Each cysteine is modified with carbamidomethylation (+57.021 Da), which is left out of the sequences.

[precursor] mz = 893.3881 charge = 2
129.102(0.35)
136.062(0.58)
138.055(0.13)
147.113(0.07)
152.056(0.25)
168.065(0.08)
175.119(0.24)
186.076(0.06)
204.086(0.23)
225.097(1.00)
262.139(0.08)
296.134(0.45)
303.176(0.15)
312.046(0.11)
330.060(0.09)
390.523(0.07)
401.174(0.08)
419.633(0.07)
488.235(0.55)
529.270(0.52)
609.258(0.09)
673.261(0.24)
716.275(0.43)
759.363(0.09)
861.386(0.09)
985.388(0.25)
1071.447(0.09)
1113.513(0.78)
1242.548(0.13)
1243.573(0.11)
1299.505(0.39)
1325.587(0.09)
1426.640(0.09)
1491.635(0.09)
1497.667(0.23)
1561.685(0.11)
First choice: SHATM(ox)EPEQTEPEQR (firm)
Chemical formula: C71H112N22O30S
Monoisotopic mass: 1784.7635 Da
Precursor error: -1.1 ppm
Bond coverage: 8 of 14
Matched peaks:
225.10  b2
1113.51  y9
529.27  y4
296.13  b3
673.26  b6
175.12  y1
1497.67  y13-CH4SO
303.18  y2
1242.55  y10
1561.69  y13
1325.59  y11-CH4SO
1426.64  y12-CH4SO
861.39  p-CH4SO^2+
609.26  b6-CH4SO
759.36  y6
Looks chimeric with: REDEGEPGDEGQPEDK/2 at m/z 893.87, with y1 147.11, y2 262.14, b3 401.17, y4 488.24, b9 985.39, b12 1299.51

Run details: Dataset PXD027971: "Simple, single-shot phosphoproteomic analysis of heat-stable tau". Species in the dataset: Macaca mulatta and Rattus norvegicus. Sample conditions: material: dorsolateral prefrontal cortex; time: 19.5 years of age; age group: aged, low tau phosphorylation; extract: heat-stable fraction, TiO2 phosphopeptide enrichment. The peptides come from proteins digested with trypsin. These spectra were measured on Q Exactive.